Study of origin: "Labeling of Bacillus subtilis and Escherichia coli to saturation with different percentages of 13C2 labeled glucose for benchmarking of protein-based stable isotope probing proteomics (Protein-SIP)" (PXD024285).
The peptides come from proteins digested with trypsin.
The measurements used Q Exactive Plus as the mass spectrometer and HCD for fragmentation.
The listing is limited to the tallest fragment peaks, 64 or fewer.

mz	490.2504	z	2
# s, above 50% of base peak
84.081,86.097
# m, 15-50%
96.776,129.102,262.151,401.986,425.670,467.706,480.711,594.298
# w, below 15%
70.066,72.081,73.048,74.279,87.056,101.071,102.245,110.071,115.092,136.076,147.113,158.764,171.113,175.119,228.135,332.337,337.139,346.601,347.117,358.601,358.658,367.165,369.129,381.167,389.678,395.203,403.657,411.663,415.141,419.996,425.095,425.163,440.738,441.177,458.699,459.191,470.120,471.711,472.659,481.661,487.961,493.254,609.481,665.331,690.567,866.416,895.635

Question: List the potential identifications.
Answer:
  IGGSATFNGR (0.99)

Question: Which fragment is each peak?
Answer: Imm-L/I (86.097); Imm-N (87.056); b(2) (171.113); y(1) (175.119); b(3) (228.135); y(4) (493.254); y(5) (594.298); y(6) (665.331); y(9) (866.416)

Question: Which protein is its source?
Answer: Oligopeptide transport ATP-binding protein OppD (oppD, P76027, Escherichia coli), residues 79 to 88.